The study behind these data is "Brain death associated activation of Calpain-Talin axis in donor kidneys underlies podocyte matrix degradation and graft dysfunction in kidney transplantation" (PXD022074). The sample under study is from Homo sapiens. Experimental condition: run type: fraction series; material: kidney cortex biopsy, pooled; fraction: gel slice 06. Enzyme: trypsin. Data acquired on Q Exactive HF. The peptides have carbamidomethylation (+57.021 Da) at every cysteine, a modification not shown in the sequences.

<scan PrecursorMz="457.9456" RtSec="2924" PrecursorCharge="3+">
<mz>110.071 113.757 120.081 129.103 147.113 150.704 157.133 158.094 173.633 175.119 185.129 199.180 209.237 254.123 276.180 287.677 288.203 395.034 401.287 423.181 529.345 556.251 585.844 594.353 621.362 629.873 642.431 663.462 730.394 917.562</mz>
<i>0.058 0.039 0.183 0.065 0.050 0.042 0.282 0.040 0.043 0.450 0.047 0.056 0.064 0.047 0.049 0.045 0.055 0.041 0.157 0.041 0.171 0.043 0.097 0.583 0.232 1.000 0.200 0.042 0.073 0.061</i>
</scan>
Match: LANRFQLQLLR
Confidence in the match: 99%
Mods: none | Formula: C62H106N20O15 | Error: +0.2 ppm | Matched intensity: 83% | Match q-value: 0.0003 | Measured neutral mass: 1370.815 Da
Explained peaks:
175.119 → y1
288.203 → y2
401.287 → y3
529.345 → y4
642.431 → y5
917.562 → y7
594.353 → y9++
629.873 → y10++
185.129 → b2
730.394 → b6
158.094 → y1-NH3
585.844 → y9-NH3++
621.362 → y10-NH3++
157.133 → a2
120.081 → immonium F